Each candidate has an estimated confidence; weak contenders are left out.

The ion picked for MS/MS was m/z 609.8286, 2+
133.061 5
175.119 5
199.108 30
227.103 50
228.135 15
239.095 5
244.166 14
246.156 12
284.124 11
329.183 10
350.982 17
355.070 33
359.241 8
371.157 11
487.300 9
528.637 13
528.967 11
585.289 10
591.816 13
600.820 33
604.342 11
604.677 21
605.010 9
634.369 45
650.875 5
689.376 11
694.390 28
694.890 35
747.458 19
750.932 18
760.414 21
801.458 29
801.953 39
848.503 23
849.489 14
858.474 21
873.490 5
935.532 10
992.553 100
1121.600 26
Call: PQ(deam)GSTIFQIAR
Conf.: 99%
Formula: C54H87N15O17
Mass error: +1.8 ppm
Explained intensity: 50%
Cleavages seen: 10 of 10
Order not shown by the fragments: none
Fragment ions: 175.119: y1 | 199.108: a2 | 227.103: b2 | 246.156: y2 | 284.124: b3 | 359.241: y3 | 371.157: b4 | 487.300: y4 | 585.289: b6 | 600.820: precursor-18^2+ | 634.369: y5 | 747.458: y6 | 848.503: y7 | 935.532: y8 | 992.553: y9 | 1121.600: y10

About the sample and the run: The sample under study is from Homo sapiens. These are HCD spectra.